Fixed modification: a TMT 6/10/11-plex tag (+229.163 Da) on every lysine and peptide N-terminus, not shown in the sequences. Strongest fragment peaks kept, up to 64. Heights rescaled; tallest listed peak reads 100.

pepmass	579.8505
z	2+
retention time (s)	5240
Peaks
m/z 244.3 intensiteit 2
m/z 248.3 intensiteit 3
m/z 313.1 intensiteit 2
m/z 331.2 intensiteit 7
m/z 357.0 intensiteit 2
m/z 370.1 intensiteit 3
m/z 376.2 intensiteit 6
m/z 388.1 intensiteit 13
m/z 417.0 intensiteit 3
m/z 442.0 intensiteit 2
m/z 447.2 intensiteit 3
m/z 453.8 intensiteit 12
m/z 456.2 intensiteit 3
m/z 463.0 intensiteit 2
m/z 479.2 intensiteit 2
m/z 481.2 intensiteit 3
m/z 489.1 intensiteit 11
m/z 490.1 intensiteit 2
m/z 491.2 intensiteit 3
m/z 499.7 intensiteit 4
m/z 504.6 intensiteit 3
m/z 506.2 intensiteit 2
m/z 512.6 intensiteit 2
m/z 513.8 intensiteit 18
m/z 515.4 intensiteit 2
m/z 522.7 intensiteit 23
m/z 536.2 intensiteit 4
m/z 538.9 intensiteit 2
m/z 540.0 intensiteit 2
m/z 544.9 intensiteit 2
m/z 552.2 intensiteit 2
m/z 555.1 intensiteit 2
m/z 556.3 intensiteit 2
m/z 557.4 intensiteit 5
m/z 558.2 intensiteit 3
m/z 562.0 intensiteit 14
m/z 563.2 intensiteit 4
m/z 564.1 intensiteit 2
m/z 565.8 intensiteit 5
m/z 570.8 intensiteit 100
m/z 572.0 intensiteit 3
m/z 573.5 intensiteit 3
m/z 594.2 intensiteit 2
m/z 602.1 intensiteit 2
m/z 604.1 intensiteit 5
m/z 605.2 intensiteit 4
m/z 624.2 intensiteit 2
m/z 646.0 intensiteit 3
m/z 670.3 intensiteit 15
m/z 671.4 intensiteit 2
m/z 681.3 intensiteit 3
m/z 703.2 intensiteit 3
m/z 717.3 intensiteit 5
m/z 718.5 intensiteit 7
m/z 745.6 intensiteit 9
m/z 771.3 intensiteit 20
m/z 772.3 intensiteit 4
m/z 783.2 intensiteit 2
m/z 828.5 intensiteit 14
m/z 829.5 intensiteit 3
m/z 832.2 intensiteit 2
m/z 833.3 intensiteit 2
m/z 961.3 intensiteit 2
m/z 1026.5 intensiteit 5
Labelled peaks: y3 +PTN (331.2), y4 +G (388.1), y5 +T (489.1), y6 +L (602.1), y7 +T (703.2), b2 +II (456.2), b3 +T (557.4), b4 +L (670.3), b5 +T (771.3), b6 +G (828.5), b8 +PT (1026.5), y4-H2O (370.1), precursor-H2O++ (570.8), y5 M+1 (490.1), b3 M+1 (558.2), b4 M+1 (671.4), b5 M+1 (772.3), b6 M+1 (829.5)
Leading candidate: IITLTGPTN - 99%
Mods: only the fixed ones; Mass error: +0.5 ppm; Explained intensity: 53%; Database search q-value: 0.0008; Protein: Poly(rC)-binding protein 1 (PCBP1, Q15365); Location: 58-66; Neutral mass: 1157.686 Da; Residues whose order the peaks leave open: I1-I2, P7-T8

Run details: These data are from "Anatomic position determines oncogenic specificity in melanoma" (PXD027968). The sample is from Homo sapiens. Proteolysis was carried out with trypsin. Setup: Orbitrap Fusion Lumos, CID. Fragment m/z values are accurate only to about 0.5.